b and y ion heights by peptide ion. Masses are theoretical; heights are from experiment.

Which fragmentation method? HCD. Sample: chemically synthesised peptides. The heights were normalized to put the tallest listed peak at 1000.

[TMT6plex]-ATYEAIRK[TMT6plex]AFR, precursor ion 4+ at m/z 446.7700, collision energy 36
765.398 150 b5
742.433 170 y10^2
694.361 420 b4
691.909 140 y9^2
610.377 80 y8^2
565.318 460 b3
545.856 80 y7^2
517.795 40 b7^2
495.291 190 y10^3
488.298 40 b9^3
461.608 50 y9^3
402.255 740 b2
393.224 110 y3
375.745 170 y4^2
364.240 1000 y7^3
322.187 50 y2
301.207 210 b1
175.119 840 y1

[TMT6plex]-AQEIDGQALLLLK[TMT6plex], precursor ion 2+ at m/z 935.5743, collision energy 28
1569.941 80 y12
1494.873 190 b12
1441.883 80 y11
1381.789 250 b11
1312.840 160 y10
1268.705 290 b10
1199.756 240 y9
1155.621 190 b9
1084.729 790 y8
1042.537 210 b8
971.500 190 b7
899.649 160 y6
843.441 60 b6
828.612 140 y5
786.419 1000 b5
715.528 250 y4
671.393 250 b4
602.444 350 y3
558.308 330 b3
489.360 380 y2
429.266 170 b2
376.276 630 y1
301.207 210 b1

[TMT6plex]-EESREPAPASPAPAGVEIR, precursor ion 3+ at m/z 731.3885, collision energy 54
1196.611 10 b9
1067.584 10 y11
1028.521 20 b7
957.484 20 b6
909.515 50 y9
860.431 20 b5
812.462 30 y8
810.415 10 b14^2
741.425 100 y7
731.388 60 b4
690.852 20 b11^2
644.373 120 y6
642.325 70 b10^2
598.809 40 b9^2
575.287 290 b3
573.336 80 y5
563.291 70 b8^2
516.314 20 y4
514.764 70 b7^2
488.255 620 b2
479.246 60 b6^2
430.719 50 b5^2
366.198 140 b4^2
359.213 650 b1
288.203 590 y2
175.119 1000 y1

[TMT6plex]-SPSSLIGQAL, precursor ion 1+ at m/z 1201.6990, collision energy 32
1070.604 300 b9
999.567 500 b8
885.504 150 y9
871.509 300 b7
814.487 750 b6
701.403 1000 b5
588.319 460 b4
501.287 160 b3
414.255 10 b2
317.202 410 b1

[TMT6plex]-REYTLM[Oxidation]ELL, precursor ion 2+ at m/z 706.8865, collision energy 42
1168.587 62 b7
892.509 415 b5
779.425 292 b4
735.396 138 y6
678.377 62 b3
584.797 200 b7^2
520.276 477 b6^2
515.314 123 b2
446.758 1000 b5^2
390.216 554 b4^2
386.271 169 b1
245.186 231 y2
132.102 231 y1

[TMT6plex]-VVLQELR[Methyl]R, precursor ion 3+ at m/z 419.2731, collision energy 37
927.573 20 y7
828.505 20 y6
798.492 110 b5
715.421 30 y5
669.450 140 b4
587.362 40 y4
541.391 350 b3
464.290 210 y7^2
458.320 50 y3
428.307 1000 b2
414.756 80 y6^2
358.214 30 y5^2
345.236 20 y2
329.239 660 b1
294.185 20 y4^2
229.664 490 y3^2
175.119 790 y1

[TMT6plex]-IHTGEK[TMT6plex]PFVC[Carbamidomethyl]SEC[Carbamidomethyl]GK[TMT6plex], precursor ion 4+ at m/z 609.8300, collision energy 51
809.402 100 y5
767.425 220 b5
722.370 100 y4
684.906 60 b8^2
638.382 110 b4
611.371 40 b7^2
593.328 530 y3
581.361 90 b3
562.845 350 b6^2
480.313 600 b2
433.297 940 y2
407.917 40 b7^3
384.216 200 b5^2
376.276 420 y1
375.566 190 b6^3
343.254 1000 b1
319.695 230 b4^2
297.168 20 y3^2
291.184 170 b3^2
240.660 340 b2^2

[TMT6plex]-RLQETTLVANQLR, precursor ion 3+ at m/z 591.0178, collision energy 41
1272.691 20 y11
1241.741 20 b9
1170.704 20 b8
1144.632 30 y10
1071.636 90 b7
1015.589 100 y9
958.552 100 b6
914.542 220 y8
857.504 20 b5
813.494 300 y7
756.457 40 b4
742.425 20 b11^2
700.410 740 y6
678.396 130 b10^2
627.414 30 b3
621.374 230 b9^2
601.342 1000 y5
585.856 460 b8^2
536.322 770 b7^2
530.305 300 y4
499.355 170 b2
479.780 550 b6^2
457.775 260 y8^2
429.256 190 b5^2
416.262 110 y3
407.251 90 y7^2
386.271 70 b1
378.732 270 b4^2
314.211 130 b3^2
288.203 130 y2
250.181 30 b2^2
193.639 130 b1^2
175.119 810 y1